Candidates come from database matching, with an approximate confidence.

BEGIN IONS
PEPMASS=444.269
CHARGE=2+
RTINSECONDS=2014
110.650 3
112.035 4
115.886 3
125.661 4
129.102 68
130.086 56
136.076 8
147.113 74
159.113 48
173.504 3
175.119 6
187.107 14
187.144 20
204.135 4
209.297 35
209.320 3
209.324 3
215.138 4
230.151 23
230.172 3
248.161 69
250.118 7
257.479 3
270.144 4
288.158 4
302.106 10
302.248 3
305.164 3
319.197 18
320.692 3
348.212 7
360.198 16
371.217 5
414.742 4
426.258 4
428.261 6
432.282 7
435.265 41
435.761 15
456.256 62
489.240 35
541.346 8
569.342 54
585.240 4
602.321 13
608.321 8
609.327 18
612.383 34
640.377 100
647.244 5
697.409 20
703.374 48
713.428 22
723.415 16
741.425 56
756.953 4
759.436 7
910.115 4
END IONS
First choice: RGIELATK
Chance of being right: 99%
Modified residues: none
Formula: C38H70N12O12
Theoretical neutral mass: 886.5236 Da
Bonds covered: 4 of 7
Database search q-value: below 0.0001
Observed mass: 886.523 Da
Order taken from the database: R1-E4
Ion assignments: y_1 at 147.113, y_2 at 248.161, y_3 at 319.197, y_4 at 432.282, b_4 at 456.256, b_5 at 569.342, b_6 at 640.377, b_6^2 at 320.692, b_7 at 741.425, b_7^2 at 371.217, y_1-18 at 129.102, y_1-17 at 130.086, y_2-18 at 230.151, b_7-18 at 723.415, a_4 at 428.261, a_5 at 541.346, a_6 at 612.383, a_7 at 713.428, parent-18^2 at 435.265, parent-17^2 at 435.761

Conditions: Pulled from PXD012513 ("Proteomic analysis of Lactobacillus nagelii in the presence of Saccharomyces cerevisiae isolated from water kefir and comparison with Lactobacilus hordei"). Digestion enzyme: trypsin. The instrument was Q Exactive HF, and the fragmentation method was HCD.